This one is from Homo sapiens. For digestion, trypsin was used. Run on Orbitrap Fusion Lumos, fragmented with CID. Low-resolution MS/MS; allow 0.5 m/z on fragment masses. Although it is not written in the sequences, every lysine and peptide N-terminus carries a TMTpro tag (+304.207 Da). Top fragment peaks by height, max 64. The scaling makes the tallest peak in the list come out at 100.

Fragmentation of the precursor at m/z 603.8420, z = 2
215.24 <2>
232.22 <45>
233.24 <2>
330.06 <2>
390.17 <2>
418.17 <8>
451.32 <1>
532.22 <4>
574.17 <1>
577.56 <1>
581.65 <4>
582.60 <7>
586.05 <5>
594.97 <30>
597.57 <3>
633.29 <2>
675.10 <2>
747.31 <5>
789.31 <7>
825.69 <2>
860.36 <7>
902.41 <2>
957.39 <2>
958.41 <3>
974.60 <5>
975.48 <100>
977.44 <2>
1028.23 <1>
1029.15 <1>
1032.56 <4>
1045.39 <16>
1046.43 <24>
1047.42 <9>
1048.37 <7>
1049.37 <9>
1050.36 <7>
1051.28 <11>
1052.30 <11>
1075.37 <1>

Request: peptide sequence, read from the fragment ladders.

The neutral mass is 1205.669 Da for the 2+ precursor at m/z 603.8420.

b series, reading in from the N-terminus, initial value a proton (1.007):
b1 418.17: +417.16 = L/I with the terminal +304.21
b2 532.22: +114.05 = N
b3 633.29: +101.07 = T
b4 747.31: +114.02 = N
b5 860.36: +113.05 = L/I
b6 975.48: +115.12 = D
b7 1032.56: +57.08 = G
Spacing between the final b ion and MH+ minus water: 156.11 = R

Peptide match LNTNIDGR; calc. mass 1205.669 Da. The masses do not tell L from I, so that choice is not read from the ladders.

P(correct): 99%
Interpreted peaks: 232.22 (y2); 390.17 (a1); 418.17 (b1); 532.22 (b2); 594.97 (precursor-18^2+); 633.29 (b3); 747.31 (b4); 789.31 (y7); 860.36 (b5); 958.41 (b6-17); 975.48 (b6); 1032.56 (b7)